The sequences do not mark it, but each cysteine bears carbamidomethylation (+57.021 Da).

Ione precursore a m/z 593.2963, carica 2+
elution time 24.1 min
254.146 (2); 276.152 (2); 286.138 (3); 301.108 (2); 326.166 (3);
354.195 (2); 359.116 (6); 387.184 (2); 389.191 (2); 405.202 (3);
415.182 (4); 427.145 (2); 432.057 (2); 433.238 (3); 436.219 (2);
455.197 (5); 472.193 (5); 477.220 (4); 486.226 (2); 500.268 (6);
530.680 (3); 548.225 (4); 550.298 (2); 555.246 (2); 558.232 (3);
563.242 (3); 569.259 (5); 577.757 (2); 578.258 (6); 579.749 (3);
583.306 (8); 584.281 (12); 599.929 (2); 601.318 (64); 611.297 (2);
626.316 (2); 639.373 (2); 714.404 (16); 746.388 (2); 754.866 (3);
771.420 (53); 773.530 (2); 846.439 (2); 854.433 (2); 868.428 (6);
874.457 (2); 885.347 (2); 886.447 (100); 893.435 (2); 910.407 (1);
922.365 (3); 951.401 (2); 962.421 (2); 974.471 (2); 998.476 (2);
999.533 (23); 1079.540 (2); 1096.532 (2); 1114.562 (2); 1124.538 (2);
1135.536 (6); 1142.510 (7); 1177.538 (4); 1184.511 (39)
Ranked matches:
1. ADIDGLPVEEK: 99%
Molecular formula: C51H84N12O20 | Cleavages seen: 8 of 10 | Source protein: Peptidase M20 dimerisation domain-containing protein (PDIGIT_LOCUS9083, A0A9W4UHW3) | Position in protein: 81-91 | Organism: Periconia digitata | Neutral mass: 1184.578 Da | Residues whose order the peaks leave open: P7-V8, E10-K11
What each peak is: 276.152 is y2; 286.138 is internal-IDG; 387.184 is y3-H2O; 405.202 is y3; 415.182 is b4; 500.268 is y9++; 583.306 is y5-H2O; 584.281 is y5-NH3; 601.318 is y5; 714.404 is y6; 771.420 is y7; 868.428 is y8-H2O; 886.447 is y8; 999.533 is y9; 1096.532 is y10-H2O; 1114.562 is y10

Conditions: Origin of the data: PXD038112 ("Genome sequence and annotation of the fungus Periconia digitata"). Sample from Periconia digitata. Conditions of this sample: strain: Y3 (CNCM I-4278); material: mycelium. Proteins were digested with trypsin. Run on timsTOF Pro.